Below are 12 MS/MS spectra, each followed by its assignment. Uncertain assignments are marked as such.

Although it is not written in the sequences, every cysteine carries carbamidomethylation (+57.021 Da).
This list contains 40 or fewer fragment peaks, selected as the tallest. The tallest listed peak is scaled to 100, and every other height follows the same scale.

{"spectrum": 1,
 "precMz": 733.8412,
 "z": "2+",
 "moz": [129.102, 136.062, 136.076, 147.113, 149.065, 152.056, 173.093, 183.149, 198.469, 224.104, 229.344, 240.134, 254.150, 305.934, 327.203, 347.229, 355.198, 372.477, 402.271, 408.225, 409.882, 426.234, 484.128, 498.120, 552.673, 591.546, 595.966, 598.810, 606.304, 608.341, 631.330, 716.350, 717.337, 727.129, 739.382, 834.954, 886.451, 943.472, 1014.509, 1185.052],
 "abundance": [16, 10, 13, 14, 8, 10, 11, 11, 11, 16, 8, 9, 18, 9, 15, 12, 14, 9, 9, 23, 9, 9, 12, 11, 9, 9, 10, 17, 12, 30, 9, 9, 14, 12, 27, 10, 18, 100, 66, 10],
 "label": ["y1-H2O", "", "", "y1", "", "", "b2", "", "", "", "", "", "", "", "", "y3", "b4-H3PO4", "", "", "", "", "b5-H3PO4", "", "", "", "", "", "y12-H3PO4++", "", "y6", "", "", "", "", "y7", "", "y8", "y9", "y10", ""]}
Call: ATS(ph)LAGFMGGFLSK 0.95
Modified residues: phosphorylation on S3; Mass error: +0.1 ppm

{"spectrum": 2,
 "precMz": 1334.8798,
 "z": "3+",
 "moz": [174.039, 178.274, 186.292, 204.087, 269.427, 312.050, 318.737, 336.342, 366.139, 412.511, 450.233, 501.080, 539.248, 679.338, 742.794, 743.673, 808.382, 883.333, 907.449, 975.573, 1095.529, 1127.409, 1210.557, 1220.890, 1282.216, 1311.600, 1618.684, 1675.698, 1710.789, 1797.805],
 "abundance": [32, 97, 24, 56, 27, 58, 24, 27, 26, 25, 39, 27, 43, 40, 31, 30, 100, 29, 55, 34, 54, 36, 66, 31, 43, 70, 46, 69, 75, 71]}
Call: not identified

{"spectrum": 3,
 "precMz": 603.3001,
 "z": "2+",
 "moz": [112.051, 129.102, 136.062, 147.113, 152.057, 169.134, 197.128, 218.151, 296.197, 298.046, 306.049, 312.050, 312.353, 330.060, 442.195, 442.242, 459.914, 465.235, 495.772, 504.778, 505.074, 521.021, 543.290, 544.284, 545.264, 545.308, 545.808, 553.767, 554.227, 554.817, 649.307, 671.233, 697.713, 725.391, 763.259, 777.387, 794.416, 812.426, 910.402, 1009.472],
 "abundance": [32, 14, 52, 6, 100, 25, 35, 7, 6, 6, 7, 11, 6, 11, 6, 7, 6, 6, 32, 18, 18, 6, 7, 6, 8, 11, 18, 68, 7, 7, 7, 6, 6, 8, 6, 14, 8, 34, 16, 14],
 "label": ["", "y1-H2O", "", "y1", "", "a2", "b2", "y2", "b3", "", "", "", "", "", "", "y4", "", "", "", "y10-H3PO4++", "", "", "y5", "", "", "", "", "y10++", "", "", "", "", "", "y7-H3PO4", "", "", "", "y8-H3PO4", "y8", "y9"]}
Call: VPVSS(ph)ITSHAK 0.80; else VPVS(ph)SITSHAK 0.15
The doubt is over which residue is modified.

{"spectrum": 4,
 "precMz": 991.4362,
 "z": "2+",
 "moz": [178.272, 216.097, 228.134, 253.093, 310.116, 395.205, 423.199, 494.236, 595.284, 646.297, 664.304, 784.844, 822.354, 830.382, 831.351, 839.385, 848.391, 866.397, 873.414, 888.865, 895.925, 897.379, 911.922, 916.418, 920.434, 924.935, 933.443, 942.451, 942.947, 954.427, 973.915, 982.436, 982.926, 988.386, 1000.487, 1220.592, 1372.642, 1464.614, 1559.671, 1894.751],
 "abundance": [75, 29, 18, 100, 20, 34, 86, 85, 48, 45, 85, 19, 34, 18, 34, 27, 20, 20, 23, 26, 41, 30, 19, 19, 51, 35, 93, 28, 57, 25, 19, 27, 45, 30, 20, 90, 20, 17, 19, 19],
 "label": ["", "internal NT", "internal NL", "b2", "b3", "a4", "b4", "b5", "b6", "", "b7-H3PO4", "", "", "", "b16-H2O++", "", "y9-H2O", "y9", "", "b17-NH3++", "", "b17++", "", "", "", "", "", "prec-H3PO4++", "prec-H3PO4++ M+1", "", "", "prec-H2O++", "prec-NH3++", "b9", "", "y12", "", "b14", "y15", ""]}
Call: HDGIATS(ph)PEKGSGFNTNLG 0.98
Modified residues: phosphorylation on S7; Mass error: -0.0 ppm

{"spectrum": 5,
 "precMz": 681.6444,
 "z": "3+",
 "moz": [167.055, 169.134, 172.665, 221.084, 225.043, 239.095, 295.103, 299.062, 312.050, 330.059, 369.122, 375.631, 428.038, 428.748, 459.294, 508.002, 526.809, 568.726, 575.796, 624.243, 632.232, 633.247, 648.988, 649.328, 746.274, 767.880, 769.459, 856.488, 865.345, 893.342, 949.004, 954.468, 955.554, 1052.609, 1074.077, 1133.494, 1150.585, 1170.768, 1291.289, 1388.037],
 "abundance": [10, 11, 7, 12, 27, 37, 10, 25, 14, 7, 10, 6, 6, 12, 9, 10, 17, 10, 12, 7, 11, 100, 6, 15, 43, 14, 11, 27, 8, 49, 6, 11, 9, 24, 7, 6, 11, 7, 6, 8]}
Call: unknown

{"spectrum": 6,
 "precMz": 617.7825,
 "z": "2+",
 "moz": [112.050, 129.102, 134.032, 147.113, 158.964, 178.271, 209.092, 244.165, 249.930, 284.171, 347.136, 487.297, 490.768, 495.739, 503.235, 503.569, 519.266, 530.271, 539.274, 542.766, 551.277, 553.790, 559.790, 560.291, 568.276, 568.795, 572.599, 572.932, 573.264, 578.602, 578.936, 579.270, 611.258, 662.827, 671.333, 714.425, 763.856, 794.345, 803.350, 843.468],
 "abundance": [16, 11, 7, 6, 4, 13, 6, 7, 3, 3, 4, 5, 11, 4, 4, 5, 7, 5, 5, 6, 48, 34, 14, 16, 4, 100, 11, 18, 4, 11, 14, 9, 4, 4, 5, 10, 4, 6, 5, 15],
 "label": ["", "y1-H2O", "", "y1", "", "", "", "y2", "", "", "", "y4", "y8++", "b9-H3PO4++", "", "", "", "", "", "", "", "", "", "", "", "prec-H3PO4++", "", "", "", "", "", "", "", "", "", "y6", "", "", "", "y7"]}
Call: S(ph)SHENLSRPK 0.70; else SS(ph)HENLSRPK 0.25
The doubt is over which residue is modified.

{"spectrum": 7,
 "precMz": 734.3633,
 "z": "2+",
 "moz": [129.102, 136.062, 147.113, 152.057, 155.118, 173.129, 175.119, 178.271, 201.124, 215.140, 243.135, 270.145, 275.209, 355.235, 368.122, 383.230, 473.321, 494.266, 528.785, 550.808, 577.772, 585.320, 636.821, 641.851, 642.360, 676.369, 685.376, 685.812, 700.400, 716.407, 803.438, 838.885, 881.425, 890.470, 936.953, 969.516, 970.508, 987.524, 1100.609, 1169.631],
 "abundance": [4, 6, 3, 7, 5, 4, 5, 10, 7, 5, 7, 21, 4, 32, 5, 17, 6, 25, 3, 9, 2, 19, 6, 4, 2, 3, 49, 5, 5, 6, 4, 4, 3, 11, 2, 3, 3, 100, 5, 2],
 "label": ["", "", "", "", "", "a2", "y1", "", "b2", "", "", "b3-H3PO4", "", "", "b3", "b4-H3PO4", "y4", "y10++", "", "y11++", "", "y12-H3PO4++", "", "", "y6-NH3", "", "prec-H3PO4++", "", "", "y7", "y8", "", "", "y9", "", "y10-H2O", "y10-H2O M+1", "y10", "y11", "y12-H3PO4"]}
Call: SLS(ph)LPSSGADAVKR 0.99
Modified residues: phosphorylation on S3; Mass error: -0.7 ppm

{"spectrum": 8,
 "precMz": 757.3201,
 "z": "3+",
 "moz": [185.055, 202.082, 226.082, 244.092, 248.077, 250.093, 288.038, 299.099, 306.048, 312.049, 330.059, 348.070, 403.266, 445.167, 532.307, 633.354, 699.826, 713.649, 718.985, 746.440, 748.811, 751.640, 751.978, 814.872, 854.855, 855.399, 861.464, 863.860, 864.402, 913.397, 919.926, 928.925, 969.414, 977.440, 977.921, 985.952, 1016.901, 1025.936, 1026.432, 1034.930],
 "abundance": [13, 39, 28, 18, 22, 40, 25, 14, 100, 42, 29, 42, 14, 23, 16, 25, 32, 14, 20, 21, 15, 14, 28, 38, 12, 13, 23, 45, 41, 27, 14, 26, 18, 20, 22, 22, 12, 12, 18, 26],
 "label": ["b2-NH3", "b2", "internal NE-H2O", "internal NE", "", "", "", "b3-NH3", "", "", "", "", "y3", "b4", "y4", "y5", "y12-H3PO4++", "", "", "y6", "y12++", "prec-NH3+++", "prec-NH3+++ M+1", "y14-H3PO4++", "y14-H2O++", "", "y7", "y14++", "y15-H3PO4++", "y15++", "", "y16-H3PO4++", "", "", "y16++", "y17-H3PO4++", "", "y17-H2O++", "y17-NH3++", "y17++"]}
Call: SNNEVTEHS(ph)DSEDLTEKQK 0.65; else SNNEVTEHSDS(ph)EDLTEKQK 0.35
The doubt is over which residue is modified.

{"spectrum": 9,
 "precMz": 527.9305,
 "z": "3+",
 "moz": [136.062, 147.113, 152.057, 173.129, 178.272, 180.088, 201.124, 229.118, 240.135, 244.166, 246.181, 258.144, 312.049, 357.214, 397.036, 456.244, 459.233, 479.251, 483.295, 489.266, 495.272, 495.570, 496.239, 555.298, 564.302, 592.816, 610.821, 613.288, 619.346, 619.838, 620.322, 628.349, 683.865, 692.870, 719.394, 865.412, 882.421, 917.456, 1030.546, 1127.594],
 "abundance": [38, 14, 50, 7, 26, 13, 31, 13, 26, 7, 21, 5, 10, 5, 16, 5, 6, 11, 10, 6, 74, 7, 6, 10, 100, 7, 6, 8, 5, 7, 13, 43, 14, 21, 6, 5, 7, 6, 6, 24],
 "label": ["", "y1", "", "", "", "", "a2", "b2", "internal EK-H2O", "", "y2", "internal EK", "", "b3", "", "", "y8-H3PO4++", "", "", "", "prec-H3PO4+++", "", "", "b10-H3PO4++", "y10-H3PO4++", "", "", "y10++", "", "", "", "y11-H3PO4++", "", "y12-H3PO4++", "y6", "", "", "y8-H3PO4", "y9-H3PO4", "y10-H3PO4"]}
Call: VEKPIS(ph)ESEKEVK 0.90; else VEKPISES(ph)EKEVK 0.10
The doubt is over which residue is modified.
Modified residues: phosphorylation on S6; Mass error: -0.1 ppm

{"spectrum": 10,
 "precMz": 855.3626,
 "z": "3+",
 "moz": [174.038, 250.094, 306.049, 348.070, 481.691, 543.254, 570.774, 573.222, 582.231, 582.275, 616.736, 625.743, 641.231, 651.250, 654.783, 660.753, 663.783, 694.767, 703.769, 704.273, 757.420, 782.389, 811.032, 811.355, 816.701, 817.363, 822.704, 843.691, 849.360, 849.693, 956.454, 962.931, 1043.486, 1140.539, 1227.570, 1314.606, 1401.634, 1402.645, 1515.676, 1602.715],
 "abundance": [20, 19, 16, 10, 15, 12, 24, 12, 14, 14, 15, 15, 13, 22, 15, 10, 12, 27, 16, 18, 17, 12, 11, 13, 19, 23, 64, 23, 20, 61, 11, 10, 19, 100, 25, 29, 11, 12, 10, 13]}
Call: unassigned

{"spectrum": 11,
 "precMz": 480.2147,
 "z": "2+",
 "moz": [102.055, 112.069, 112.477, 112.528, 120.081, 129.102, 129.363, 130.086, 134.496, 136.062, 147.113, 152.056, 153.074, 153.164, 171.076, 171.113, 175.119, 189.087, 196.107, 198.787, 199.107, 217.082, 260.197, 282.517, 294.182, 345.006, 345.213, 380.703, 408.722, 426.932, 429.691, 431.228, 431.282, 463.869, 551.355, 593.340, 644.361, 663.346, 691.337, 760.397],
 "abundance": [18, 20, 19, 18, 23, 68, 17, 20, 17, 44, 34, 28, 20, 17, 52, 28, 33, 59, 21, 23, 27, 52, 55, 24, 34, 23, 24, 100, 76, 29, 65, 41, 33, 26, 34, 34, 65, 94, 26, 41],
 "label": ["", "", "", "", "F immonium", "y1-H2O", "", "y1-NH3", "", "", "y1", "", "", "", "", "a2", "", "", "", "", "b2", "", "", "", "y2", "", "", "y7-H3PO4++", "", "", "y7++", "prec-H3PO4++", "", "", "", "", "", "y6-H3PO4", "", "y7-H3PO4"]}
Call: TPS(ph)NVSFK 0.55; else TPSNVS(ph)FK 0.45
The doubt is over which residue is modified.

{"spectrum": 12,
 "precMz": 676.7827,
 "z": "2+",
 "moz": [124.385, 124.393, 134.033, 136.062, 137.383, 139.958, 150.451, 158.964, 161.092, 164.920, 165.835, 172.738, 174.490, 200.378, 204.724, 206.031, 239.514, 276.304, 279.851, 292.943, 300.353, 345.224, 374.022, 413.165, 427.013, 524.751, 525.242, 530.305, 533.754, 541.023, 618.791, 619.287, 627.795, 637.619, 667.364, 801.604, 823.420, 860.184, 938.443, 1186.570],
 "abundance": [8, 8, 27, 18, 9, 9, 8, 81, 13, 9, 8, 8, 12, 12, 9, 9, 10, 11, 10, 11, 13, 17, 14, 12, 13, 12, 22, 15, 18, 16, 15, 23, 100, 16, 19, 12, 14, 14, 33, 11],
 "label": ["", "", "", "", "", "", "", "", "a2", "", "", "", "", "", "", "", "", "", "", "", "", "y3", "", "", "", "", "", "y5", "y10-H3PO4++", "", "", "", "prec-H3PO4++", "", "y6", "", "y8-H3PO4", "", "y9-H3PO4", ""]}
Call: STQDS(ph)SHNAVAR 0.65; else STQDSS(ph)HNAVAR 0.35
The doubt is over which residue is modified.

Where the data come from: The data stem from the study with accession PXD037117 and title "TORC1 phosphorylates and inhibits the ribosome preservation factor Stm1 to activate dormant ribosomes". Organisms in this study: Saccharomyces cerevisiae and Homo sapiens. Measured on Orbitrap Fusion Lumos.